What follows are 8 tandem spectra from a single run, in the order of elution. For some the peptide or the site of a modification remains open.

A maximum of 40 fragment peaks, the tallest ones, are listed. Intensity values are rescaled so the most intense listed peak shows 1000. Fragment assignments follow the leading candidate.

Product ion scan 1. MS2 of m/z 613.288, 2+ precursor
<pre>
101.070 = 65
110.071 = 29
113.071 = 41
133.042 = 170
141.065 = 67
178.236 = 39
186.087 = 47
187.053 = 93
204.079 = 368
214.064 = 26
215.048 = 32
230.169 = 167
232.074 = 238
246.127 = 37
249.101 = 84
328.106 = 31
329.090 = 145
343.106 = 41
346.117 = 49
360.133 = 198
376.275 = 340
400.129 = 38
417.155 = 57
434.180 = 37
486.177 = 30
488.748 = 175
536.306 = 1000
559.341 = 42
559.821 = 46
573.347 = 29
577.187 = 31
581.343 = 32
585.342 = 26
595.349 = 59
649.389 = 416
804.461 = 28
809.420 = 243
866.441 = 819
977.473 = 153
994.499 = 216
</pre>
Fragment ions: y1 +K[TMT6plex] = 376.275; y2 +C[Carbamidomethyl] = 536.306; y3 +I = 649.389; y4 +C[Carbamidomethyl] = 809.420; y5 +G = 866.441; y6 +Q = 994.499; b2 +C[Carbamidomethyl]A = 232.074; b3 +Q = 360.133; b4 +G = 417.155; b5 +C[Carbamidomethyl] = 577.187; y6-NH3 = 977.473; b2-H2O = 214.064; b3-NH3 = 343.106; b4-NH3 = 400.129; a1 = 133.042; a2 = 204.079; internal-QG = 186.087; internal-QGC[Carbamidomethyl] = 346.117; imm Q = 101.070; cleaved tag = 230.169
Candidate peptides:
  C[Carbamidomethyl]AQGC[Carbamidomethyl]IC[Carbamidomethyl]K[TMT6plex]	very strong
Modifications: carbamidomethylation on C1, carbamidomethylation on C5, carbamidomethylation on C7 and a TMT 6/10/11-plex tag on K8
Formula: C45[13C]4H85N14[15N]O15S3

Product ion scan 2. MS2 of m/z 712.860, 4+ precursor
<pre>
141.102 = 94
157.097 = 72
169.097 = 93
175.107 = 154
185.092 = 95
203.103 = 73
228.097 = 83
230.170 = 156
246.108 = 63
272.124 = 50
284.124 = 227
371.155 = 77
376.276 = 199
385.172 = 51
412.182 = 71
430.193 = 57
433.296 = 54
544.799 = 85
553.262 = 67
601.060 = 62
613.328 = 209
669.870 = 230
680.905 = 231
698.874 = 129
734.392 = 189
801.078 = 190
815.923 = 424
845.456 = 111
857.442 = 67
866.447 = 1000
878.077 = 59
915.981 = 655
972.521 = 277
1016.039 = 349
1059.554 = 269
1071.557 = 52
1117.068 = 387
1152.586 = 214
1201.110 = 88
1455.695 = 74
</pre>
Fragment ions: no ion series assigned
Candidate peptides: no reliable match

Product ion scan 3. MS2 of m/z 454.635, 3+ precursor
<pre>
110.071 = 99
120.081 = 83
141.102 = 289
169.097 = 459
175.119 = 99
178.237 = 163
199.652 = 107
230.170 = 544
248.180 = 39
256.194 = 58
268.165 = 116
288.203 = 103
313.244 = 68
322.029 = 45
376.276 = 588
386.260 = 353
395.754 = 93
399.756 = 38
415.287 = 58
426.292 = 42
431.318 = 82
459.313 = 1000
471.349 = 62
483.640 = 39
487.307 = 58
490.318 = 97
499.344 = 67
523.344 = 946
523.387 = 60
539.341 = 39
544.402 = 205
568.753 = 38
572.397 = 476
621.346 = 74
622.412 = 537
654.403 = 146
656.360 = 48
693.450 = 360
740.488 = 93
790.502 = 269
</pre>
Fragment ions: y1 +K[TMT6plex] = 376.276; y2 +F = 523.344; y3 +V = 622.412; y4 +A = 693.450; y5 +P = 790.502; y5(2+) = 395.754; b2 +TK[TMT6plex] = 459.313; b3 +I = 572.397; b5 +PA = 740.488; a2 = 431.318; a3 = 544.402; internal-PA-CO = 141.102; internal-PA = 169.097; internal-PAV = 268.165; internal-K[TMT6plex]I = 471.349; imm F = 120.081; cleaved tag = 230.170
Candidate peptides:
  TK[TMT6plex]IPAVFK[TMT6plex]	very strong
Modifications: a TMT 6/10/11-plex tag on K2 and a TMT 6/10/11-plex tag on K8
Formula: C60[13C]8H114N12[15N]2O14

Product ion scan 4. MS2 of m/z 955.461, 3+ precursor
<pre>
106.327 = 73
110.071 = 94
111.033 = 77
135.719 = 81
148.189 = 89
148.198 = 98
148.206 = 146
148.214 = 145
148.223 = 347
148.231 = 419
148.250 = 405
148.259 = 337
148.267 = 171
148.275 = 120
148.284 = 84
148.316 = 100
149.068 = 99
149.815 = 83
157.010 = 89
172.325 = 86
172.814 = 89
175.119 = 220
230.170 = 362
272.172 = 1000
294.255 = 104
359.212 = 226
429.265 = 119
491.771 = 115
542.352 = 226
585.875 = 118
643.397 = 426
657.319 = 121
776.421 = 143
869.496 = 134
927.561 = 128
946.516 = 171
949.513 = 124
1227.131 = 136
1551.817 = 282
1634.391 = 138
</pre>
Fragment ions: y1 +R = 175.119; y2 +P = 272.172; b2 +[TMT6plex]-QA = 429.265; b3 +L = 542.352; b4 +T = 643.397; b6 +PE = 869.496; imm H = 110.071; cleaved tag = 230.170
Candidate peptides:
  [TMT6plex]-QALTPEQVQFC[Carbamidomethyl]ASHMQEYVDPR at M+1	moderate

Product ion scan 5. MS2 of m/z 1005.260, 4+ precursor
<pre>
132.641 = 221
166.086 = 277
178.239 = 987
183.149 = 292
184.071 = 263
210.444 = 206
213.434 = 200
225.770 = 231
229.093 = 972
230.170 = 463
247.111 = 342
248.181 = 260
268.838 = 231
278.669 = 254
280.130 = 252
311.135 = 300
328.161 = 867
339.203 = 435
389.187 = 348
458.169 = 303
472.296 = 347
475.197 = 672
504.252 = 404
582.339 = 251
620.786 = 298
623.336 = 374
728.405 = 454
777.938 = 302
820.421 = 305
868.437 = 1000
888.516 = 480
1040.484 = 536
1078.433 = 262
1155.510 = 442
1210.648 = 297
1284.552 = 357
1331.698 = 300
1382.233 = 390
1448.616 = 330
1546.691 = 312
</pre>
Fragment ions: y5 = 504.252; y9 = 868.437; y11 +GD = 1040.484; y12 +D = 1155.510; y13 +E = 1284.552; y15 +VY = 1546.691; b2 +NN = 229.093; b3 +V = 328.161; b4 +M[Oxidation] = 475.197; b3-NH3 = 311.135; b4-NH3 = 458.169; internal-LQP = 339.203; internal-M[Oxidation]LQ = 389.187; cleaved tag = 230.170
Candidate peptides:
  NNVM[Oxidation]LQPLQSDTPYK[TMT6plex]ITVIAVYEDGDGGHLTGNGR	strong
Modifications: oxidation on M4 and a TMT 6/10/11-plex tag on K15
Formula: C171[13C]4H278N47[15N]O58S

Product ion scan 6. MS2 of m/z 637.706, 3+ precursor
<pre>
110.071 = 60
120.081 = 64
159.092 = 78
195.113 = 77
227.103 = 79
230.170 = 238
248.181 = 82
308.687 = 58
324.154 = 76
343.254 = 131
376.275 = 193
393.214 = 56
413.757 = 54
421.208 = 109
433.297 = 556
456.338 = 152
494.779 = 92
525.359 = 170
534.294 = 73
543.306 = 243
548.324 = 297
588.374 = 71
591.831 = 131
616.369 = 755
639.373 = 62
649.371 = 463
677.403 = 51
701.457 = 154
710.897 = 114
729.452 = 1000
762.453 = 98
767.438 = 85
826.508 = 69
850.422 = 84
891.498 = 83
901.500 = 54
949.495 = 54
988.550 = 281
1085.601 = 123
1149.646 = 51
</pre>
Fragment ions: y1 +K[TMT6plex] = 376.275; y2 +G = 433.297; y3 +N[Deamidated] = 548.324; y4 +T = 649.371; y5 +I = 762.453; y6 +E = 891.498; y7 +P = 988.550; y7(2+) = 494.779; y8 +P = 1085.601; y8(2+) = 543.306; y9(2+) +P = 591.831; b1 +[TMT6plex]-I = 343.254; b2 +L = 456.338; b3 +C[Carbamidomethyl] = 616.369; b4 +L = 729.452; b5 +P = 826.508; b8 +PPE = 1149.646; y10-H2O(2+) = 639.373; a3 = 588.374; a4 = 701.457; internal-PP = 195.113; internal-PE = 227.103; internal-PPE = 324.154; internal-PPPE = 421.208; internal-PPPEI = 534.294; cleaved tag = 230.170
Candidate peptides:
  [TMT6plex]-ILC[Carbamidomethyl]LPPPEITN[Deamidated]GK[TMT6plex]	very strong
Modifications: a TMT 6/10/11-plex tag on the N-terminus, carbamidomethylation on C3, deamidation on N11 and a TMT 6/10/11-plex tag on K13
Formula: C81[13C]8H149N17[15N]2O24S

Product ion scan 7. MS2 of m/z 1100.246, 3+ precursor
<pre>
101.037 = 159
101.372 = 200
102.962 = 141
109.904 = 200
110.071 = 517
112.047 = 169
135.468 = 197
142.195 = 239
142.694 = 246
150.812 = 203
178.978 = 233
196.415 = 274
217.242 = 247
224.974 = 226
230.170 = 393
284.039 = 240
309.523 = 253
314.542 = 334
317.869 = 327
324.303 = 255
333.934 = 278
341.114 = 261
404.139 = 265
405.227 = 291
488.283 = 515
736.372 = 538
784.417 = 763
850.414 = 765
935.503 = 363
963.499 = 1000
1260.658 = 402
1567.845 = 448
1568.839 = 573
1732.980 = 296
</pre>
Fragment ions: y4 = 488.283; y15 = 1567.845; y15(2+) = 784.417; b4 = 736.372; b5 +N = 850.414; b6 +I = 963.499; b9 +PTV = 1260.658; a6 = 935.503; imm H = 110.071; cleaved tag = 230.170; y15 isotope = 1568.839
Candidate peptides:
  [TMT6plex]-LDYDNIPTVVFSHPPIGTVGLTEDEAIR at M+1	weak

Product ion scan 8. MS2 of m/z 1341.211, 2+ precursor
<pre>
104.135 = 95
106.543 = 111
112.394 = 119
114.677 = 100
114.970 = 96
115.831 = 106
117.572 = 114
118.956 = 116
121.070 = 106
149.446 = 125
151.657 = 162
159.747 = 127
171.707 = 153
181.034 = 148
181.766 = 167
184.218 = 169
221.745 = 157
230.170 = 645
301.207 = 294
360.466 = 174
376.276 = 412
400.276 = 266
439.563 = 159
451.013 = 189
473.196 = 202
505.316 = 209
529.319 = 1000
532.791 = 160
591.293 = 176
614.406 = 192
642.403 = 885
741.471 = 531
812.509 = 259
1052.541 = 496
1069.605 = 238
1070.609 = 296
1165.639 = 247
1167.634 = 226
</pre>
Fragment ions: y1 +K[TMT6plex] = 376.276; y2 +E = 505.316; y7 = 1052.541; y8 +L = 1165.639; b1 +[TMT6plex]-A = 301.207; b2 +V = 400.276; b3 +E = 529.319; b4 +I = 642.403; b5 +V = 741.471; b6 +A = 812.509; b8 +QE = 1069.605; a4 = 614.406; cleaved tag = 230.170; b8 isotope = 1070.609
Candidate peptides:
  [TMT6plex]-AVEIVAQEMVTDLPSSFEEK[TMT6plex] at M+1	very strong
Modifications: a TMT 6/10/11-plex tag on the N-terminus and a TMT 6/10/11-plex tag on K20
Formula: C113[13C]8H196N24[15N]2O39S

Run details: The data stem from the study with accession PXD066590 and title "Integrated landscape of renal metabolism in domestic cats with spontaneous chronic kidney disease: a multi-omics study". This one is from Felis catus. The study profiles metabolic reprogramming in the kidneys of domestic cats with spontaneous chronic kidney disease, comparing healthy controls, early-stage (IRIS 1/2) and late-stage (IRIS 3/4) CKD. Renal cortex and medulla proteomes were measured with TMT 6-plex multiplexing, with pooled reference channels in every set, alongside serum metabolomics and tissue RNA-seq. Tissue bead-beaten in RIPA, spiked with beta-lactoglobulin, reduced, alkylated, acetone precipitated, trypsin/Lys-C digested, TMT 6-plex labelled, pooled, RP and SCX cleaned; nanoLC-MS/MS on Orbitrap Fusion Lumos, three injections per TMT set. Sample conditions: material: kidney medulla. Peptides were generated by digestion with trypsin. The experiment used Orbitrap Fusion Lumos as its mass spectrometer.